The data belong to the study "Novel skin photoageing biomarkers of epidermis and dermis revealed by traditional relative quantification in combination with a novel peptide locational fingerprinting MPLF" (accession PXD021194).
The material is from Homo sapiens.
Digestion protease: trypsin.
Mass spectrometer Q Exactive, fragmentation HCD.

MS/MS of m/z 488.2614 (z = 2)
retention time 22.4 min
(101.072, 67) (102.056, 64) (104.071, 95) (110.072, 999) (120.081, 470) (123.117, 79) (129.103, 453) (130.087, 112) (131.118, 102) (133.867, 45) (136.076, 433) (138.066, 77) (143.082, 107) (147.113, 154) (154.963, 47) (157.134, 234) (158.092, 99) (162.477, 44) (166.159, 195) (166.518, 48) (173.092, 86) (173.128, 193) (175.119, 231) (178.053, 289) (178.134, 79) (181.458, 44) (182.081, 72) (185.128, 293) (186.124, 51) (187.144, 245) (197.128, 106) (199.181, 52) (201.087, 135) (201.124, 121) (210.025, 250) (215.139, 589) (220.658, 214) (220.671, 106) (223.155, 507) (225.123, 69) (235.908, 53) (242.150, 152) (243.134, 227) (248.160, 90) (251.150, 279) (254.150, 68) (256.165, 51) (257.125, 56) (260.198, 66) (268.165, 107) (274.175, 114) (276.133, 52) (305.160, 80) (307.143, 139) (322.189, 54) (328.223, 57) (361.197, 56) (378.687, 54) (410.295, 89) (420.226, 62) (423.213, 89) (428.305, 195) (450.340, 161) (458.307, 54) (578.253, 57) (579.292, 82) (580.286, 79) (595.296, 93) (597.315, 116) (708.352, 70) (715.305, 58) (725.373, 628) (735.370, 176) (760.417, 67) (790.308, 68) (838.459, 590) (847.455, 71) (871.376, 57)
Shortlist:
* HLQQFFR (99%)
Mods: none
Elemental formula: C46H66N14O10
Bonds covered: 5 of 6
Protein match: Spectrin alpha chain, non-erythrocytic 1 (SPTAN1, Q13813)
Taxon: Homo sapiens
Observed mass: 974.508 Da
Assigned peaks:
- imm(Q), 101.072
- imm(H), 110.072
- imm(F), 120.081
- y1-NH3, 158.092
- y1, 175.119
- a2, 223.155
- b2, 251.150
- y2-NH3, 305.160
- y2, 322.189
- b3-H2O, 361.197
- y4-NH3, 580.286
- y4, 597.315
- y5-NH3, 708.352
- y5, 725.373
- y6, 838.459